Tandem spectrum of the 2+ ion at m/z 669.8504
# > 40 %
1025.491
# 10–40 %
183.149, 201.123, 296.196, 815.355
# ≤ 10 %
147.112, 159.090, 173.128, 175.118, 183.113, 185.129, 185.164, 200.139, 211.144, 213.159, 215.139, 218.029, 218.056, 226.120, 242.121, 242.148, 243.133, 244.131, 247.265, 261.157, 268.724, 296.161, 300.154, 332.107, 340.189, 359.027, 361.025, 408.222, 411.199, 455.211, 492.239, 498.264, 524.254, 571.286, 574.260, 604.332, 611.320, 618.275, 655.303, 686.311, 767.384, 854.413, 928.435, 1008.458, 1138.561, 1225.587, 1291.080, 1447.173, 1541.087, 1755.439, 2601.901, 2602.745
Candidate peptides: {"ISLPIEDYFNK": 0.99}
Modified residues: none; Molecular formula: C63H95N13O19; Calculated monoisotopic mass: 1337.6867 Da; Bond coverage: 9 of 10; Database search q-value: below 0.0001; From protein: Origin recognition complex subunit 3 (ORC3, Q9UBD5); Stretches of unproven order: I1-S2
Ions assigned:
147.112: y1
261.157: y2
408.222: y3
571.286: y4
686.311: y5
815.355: y6
928.435: y7
1025.491: y8
201.123: b2
244.131: y2-NH3
1008.458: y8-NH3
183.113: b2-H2O
296.196: b3-H2O
173.128: a2
183.149: int(LP-CO)
211.144: int(LP)
215.139: int(IE-CO)
243.133: int(IE)
455.211: int(PIED)
618.275: int(PIEDY)

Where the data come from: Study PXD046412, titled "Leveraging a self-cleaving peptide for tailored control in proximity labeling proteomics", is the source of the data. Origin (species): Homo sapiens. Sample details: material: cells; extract: streptavidin pull-down of biotinylated proteins. The peptides come from proteins digested with trypsin. Data were collected on Q Exactive HF. Note that fragments of known charge are reported as if singly charged.